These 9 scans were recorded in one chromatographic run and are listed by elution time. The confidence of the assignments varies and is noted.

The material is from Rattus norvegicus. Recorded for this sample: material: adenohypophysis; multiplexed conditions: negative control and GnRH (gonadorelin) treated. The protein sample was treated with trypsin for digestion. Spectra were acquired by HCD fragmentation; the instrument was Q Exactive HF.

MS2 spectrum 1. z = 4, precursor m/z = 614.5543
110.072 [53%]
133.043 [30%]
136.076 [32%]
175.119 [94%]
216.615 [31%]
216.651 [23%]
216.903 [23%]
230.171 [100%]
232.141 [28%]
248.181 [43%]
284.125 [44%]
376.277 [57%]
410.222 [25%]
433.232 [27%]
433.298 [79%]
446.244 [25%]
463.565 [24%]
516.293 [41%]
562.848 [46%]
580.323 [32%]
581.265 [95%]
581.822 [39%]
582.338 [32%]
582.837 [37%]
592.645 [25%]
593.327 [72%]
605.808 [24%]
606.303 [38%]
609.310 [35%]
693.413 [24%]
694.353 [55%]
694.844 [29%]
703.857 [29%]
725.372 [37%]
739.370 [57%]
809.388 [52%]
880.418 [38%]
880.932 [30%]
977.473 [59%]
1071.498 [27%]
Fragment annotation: 175.119: y1, 232.141: y2, 581.265: y5, 694.353: y6, 809.388: y7, 880.418: y8, 977.473: y9, 516.293: b6^2, 580.323: b7^2, 703.857: b9^2, 739.370: b10^2, 880.932: b13^2, 694.844: b9-18^2, 284.125: internal PAD, 110.072: H immonium, 133.043: C(cam) immonium, 136.076: Y immonium, 230.171: cleaved tag
Match: (+229.16)-RPWPQHQC(+57.02)SAPADLGYEGR as its M+1 isotope (prob. 99%)

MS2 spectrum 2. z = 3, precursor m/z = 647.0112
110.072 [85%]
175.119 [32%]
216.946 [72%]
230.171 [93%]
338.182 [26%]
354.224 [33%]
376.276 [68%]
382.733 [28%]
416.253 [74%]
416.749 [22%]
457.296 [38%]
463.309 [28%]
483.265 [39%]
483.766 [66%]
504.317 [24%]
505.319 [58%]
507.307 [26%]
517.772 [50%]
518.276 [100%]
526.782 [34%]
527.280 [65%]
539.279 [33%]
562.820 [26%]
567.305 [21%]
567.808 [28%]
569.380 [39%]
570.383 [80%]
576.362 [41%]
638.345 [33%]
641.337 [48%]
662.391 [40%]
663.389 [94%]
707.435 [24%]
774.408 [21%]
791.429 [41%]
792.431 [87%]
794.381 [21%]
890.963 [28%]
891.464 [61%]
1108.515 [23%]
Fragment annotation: 376.276: y1, 505.319: y2, 794.381: y4, 1108.515: y6, 416.253: b3^2, 641.337: precursor-17^3, 230.171: cleaved tag
Match: (+229.16)-K(+229.16)EN(+0.98)QWC(+57.02)EEK(+229.16) (prob. 95%)

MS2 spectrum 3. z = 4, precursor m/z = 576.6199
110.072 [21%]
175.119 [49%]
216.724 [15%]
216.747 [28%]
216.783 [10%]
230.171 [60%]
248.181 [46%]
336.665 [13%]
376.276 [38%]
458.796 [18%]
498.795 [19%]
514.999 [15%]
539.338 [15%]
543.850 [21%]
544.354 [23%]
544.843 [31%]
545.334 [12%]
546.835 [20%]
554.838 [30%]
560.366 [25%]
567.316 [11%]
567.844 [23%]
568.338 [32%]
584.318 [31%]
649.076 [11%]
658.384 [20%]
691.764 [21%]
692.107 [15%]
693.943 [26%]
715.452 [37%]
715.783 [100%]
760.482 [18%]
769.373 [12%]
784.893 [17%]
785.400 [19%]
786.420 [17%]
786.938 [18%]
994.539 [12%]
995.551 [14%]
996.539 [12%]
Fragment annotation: 376.276: y1, 760.482: y5, 693.943: y9^2, 458.796: b4^2, 514.999: b8^3, 230.171: cleaved tag
Match: (+229.16)-ESLK(+229.16)PATK(+229.16)PLSSK(+229.16) as its M+1 isotope (prob. 25%)

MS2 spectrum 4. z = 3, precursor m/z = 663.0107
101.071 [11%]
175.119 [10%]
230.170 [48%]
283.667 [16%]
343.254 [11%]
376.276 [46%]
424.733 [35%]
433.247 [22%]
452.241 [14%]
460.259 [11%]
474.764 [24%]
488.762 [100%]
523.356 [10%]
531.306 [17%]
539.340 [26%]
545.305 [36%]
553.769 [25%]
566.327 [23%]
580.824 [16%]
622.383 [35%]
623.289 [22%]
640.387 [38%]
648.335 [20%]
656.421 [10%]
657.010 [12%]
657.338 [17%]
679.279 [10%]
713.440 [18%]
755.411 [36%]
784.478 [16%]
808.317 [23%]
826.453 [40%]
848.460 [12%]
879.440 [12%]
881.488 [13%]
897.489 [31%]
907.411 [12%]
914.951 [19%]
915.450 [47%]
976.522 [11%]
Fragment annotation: 376.276: y1, 881.488: y5, 460.259: b2, 657.010: precursor-18^3, 657.338: precursor-17^3, 101.071: Q immonium, 230.170: cleaved tag
Match: (+229.16)-TEQGPQVDETQFK(+229.16) + a sodium ion in place of a proton (+21.982 Da) (site open) (prob. 30%)

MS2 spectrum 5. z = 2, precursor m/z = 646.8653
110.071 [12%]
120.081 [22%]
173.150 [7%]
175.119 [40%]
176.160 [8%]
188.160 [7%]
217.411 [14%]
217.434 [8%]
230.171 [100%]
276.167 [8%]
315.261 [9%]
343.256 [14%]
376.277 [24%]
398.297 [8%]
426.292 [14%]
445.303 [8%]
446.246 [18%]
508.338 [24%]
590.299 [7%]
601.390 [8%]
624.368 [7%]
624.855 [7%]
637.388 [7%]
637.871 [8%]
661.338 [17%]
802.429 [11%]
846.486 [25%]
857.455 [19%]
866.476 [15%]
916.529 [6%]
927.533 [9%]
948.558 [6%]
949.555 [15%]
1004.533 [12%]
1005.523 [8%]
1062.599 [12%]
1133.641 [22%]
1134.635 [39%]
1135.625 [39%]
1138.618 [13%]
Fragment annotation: 175.119: y1, 846.486: y8, 446.246: b2, 590.299: b4, 661.338: b5, 857.455: b7, 1004.533: b8, 120.081: F immonium, 230.171: cleaved tag
Match: (+229.16)-TDGSAPVFIR as its M+1 isotope (prob. 99%)

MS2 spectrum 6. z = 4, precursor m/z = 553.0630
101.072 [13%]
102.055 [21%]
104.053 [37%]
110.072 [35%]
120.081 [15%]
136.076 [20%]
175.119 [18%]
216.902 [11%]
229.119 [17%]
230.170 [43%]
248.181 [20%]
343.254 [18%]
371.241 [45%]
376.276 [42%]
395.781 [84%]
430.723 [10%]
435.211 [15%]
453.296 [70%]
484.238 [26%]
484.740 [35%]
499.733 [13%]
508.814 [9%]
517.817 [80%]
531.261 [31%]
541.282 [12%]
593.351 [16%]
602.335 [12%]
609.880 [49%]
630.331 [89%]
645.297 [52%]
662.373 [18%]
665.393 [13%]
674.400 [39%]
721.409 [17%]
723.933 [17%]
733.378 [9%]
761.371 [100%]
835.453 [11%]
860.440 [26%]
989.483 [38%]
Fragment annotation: 376.276: y1, 395.781: y3^2, 453.296: y4^2, 517.817: y5^2, 609.880: y7^2, 674.400: y8^2, 723.933: y9^2, 531.261: b3, 630.331: b4, 761.371: b5, 860.440: b6, 989.483: b7, 508.814: y5-18^2, 665.393: y8-18^2, 602.335: a4, 733.378: a5, 229.119: internal EV, 102.055: E immonium, 104.053: M immonium, 230.170: cleaved tag
Match: (+229.16)-GDEVMVELAEN(+0.98)GK(+229.16)K(+229.16) as its M+2 isotope (prob. 90%)

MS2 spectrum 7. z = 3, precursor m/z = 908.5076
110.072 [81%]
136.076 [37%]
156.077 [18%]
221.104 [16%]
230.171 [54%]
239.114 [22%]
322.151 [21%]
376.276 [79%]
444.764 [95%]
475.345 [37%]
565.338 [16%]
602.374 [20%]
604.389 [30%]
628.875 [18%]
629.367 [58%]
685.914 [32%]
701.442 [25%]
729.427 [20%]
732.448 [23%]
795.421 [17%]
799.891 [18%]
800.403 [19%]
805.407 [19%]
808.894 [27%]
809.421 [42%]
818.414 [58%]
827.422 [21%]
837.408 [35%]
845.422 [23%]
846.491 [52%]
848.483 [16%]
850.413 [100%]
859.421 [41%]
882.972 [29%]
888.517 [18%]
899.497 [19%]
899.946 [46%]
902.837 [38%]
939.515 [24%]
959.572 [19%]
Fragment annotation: 376.276: y1, 475.345: y2, 604.389: y3, 732.448: y4, 846.491: y5, 959.572: y6, 888.517: b4, 444.764: b4^2, 565.338: b6^2, 629.367: b7^2, 685.914: b8^2, 729.427: b9^2, 882.972: b11^2, 939.515: b12^2, 902.837: precursor-17^3, 230.171: cleaved tag
Match: (+229.16)-GK(+229.16)EN(+0.98)QLQLSC(+57.02)FINQEVK(+229.16) (prob. 98%)

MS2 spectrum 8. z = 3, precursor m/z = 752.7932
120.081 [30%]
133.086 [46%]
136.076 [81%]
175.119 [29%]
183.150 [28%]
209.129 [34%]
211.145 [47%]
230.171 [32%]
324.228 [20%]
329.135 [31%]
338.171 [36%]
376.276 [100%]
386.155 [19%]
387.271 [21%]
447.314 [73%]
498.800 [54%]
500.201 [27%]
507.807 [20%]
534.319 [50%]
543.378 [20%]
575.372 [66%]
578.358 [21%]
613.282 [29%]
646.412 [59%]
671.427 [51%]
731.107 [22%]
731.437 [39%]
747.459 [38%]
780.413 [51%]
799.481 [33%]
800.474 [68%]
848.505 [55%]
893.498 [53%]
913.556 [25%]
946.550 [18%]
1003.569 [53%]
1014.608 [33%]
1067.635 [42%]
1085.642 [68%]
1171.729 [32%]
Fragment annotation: 376.276: y1, 447.314: y2, 575.372: y3, 646.412: y4, 747.459: y5, 848.505: y6, 1171.729: y9, 671.427: b4, 800.474: b5, 913.556: b6, 1014.608: b7, 1085.642: b8, 1067.635: b8-18, 183.150: internal PL-28, 211.145: internal PL, 324.228: internal PLL, 230.171: cleaved tag
Match: (+229.16)-VTIQELTAPLLTTAQAK(+229.16) (prob. 99%)

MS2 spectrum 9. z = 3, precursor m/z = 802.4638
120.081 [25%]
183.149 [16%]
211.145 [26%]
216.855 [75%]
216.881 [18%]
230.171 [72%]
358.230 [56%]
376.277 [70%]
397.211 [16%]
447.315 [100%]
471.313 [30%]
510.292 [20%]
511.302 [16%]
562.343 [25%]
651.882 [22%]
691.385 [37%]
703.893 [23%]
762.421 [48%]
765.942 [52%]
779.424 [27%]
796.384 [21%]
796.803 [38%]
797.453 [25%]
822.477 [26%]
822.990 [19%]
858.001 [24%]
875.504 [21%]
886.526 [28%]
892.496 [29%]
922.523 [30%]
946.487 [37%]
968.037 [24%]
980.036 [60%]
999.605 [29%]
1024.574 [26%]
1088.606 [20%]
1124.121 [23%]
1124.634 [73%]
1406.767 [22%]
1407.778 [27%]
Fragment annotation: 376.277: y1, 447.315: y2, 562.343: y3, 691.385: y4, 762.421: y5, 875.504: y6, 1406.767: y11, 703.893: y11^2, 968.037: y16^2, 1024.574: y17^2, 358.230: b1, 471.313: b2, 886.526: b6, 999.605: b7, 230.171: cleaved tag, 1407.778: y11 M+1
Match: (+229.16)-QLSQSLLPAIVELAEDAK(+229.16), carrying a sodium ion in place of a proton (+21.982 Da) at an undetermined site (prob. 90%)